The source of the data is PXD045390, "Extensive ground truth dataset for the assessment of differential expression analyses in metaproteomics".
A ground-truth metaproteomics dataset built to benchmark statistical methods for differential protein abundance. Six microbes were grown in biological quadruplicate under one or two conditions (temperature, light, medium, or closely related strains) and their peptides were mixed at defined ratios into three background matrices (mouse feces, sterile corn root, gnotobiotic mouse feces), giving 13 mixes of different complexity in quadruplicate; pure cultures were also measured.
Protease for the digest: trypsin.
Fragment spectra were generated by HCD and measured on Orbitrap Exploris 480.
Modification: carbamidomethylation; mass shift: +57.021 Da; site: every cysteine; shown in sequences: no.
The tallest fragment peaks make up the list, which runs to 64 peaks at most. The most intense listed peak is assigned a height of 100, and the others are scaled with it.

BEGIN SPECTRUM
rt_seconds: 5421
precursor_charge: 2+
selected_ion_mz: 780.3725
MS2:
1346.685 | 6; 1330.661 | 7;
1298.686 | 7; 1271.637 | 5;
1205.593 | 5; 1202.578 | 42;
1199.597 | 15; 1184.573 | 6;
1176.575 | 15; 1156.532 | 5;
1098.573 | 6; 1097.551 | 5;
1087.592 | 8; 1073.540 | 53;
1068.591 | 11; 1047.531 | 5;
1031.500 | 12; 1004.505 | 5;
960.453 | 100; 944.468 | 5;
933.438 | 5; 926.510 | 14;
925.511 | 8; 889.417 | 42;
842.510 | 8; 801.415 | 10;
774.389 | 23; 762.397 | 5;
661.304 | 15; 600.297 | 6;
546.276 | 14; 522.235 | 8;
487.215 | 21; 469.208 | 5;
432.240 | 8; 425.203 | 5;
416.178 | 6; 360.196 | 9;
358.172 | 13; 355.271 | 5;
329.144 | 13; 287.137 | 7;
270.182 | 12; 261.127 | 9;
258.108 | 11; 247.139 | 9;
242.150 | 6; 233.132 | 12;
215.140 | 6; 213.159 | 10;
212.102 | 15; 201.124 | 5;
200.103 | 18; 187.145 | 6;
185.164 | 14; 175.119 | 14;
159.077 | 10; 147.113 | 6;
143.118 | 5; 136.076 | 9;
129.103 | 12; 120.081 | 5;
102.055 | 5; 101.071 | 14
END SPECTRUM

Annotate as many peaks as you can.
ion	m/z
y1 +R	175.119
y3 +AW	432.240
y4 +N	546.276
y5 +D	661.304
y6 +L	774.389
y7 +D	889.417
y8 +A	960.453
y9 +I	1073.540
y10 +E	1202.578
b2 +AS	159.077
b4 +AQ	358.172
b5 +E	487.215
b6 +I	600.297
y10-H2O	1184.573
b3-H2O	212.102
b5-H2O	469.208
int(AQ)	200.103
int(QE)	258.108
int(SAQ)	287.137
int(AQE)	329.144
int(SAQE)	416.178
imm Q	101.071
imm E	102.055

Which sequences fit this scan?
  ASAQEIADLDNAWR (confidence 99%)

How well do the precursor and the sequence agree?
Theoretical m/z 780.3761; mass error -4.6 ppm.

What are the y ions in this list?
y1, y3, y4, y5, y6, y7, y8, y9 and y10.

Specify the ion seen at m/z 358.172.
m/z 358.172 is b4: the first 4 residues (ASAQ), charge 1+.

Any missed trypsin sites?
Zero.